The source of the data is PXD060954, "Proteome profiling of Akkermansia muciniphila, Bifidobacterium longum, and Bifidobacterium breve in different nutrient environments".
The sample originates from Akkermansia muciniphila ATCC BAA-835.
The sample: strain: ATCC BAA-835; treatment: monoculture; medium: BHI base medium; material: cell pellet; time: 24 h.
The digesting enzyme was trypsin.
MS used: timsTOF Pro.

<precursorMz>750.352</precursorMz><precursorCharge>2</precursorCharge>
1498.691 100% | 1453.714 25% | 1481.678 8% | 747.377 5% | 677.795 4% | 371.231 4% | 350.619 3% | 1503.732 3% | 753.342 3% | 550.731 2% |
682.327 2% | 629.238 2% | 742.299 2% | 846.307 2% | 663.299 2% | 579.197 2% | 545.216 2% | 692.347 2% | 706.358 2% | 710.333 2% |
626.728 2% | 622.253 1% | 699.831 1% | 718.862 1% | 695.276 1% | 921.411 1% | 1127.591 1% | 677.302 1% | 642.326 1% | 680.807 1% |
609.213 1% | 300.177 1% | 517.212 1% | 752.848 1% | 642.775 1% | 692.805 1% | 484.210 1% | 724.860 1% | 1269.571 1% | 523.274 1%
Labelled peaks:
y12++: 699.83
b5: 545.22
b8: 846.31
b12++: 677.30
y3-H2O: 371.23
Match: TGEQEGDEKHELK (medium)
Measured neutral mass: 1498.689 Da